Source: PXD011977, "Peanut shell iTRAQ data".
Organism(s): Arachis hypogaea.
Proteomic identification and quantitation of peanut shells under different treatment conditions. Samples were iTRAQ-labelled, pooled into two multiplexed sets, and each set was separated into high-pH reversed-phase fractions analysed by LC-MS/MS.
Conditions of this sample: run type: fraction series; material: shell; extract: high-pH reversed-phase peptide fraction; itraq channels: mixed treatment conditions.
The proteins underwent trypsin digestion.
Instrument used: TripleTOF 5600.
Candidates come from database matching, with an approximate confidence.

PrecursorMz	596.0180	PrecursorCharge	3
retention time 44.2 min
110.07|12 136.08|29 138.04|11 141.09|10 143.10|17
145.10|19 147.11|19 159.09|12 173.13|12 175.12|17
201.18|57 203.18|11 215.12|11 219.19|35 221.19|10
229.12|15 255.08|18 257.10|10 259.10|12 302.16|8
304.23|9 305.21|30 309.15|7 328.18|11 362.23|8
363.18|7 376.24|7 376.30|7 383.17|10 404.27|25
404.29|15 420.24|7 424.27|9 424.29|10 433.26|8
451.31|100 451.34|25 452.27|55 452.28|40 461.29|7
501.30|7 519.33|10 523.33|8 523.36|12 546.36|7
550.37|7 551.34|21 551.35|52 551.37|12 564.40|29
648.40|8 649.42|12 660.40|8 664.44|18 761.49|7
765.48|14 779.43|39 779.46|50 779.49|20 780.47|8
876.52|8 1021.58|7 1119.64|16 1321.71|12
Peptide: (itraq8)-FVIDIENSLK(itraq8) (highly likely)
Modified residues: an iTRAQ 8-plex tag on the N-terminus and an iTRAQ 8-plex tag on K10 | Chemical formula: C68[13C]14H136N18[15N]2O23 | Explained intensity: 33% | Backbone bonds with an ion: 7 of 9 | Neutral mass: 1785.032 Da | Order taken from the database: I5-E6, N7-S8
Interpreted peaks:
y(1): 451.31
y(2): 564.40
y(4): 765.48
b(1): 452.28
b(2): 551.35
b(3): 664.44
b(4): 779.46
b(6): 1021.58
y(5)-H2O: 876.52
a(1): 424.29
a(2): 523.36
cleaved tag: 305.21